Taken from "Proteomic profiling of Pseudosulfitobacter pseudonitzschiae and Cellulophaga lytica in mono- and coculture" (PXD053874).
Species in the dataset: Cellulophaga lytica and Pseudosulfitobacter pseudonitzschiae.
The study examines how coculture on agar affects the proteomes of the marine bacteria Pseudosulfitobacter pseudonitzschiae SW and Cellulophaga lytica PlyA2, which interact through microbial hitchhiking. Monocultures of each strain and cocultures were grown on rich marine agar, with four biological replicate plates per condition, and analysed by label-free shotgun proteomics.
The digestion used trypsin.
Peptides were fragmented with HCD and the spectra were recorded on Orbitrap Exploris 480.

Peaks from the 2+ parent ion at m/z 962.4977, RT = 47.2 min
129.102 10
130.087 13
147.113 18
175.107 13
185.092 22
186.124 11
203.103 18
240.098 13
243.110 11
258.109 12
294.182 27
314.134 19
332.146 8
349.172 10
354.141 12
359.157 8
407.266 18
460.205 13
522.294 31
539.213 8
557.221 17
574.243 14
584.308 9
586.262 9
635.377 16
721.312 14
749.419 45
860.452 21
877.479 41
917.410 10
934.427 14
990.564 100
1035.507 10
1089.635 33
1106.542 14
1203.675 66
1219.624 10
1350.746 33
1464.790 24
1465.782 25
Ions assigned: y1 +K at 147.113 | y2 +F at 294.182 | y3 +L at 407.266 | y4 +D at 522.294 | y5 +L at 635.377 | y6 +N at 749.419 | y7 +Q at 877.479 | y8 +L at 990.564 | y9 +V at 1089.635 | y10 +N at 1203.675 | y11 +F at 1350.746 | y12 +N at 1464.790 | b2 +TT at 203.103 | b3 +E at 332.146 | b4 +Q at 460.205 | b5 +N at 574.243 | b6 +F at 721.312 | b8 +NV at 934.427 | y1-H2O at 129.102 | y1-NH3 at 130.087 | y7-NH3 at 860.452 | b2-H2O at 185.092 | b3-H2O at 314.134 | b5-NH3 at 557.221 | b8-NH3 at 917.410 | a2 at 175.107 | internal-EQ-H2O at 240.098 | internal-QN at 243.110 | internal-EQ at 258.109 | internal-TEQ at 359.157 | y12 13C at 1465.782
Likeliest peptide: TTEQNFNVLQNLDLFK, probability 0.99
Formula: C86H134N22O28 | Theoretical neutral mass: 1922.9738 Da | Precursor error: +3.7 ppm | Cleavages seen: 14 of 15 | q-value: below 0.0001 | Taxon: Cellulophaga lytica | Neutral mass: 1922.981 Da | Residues whose order the peaks leave open: none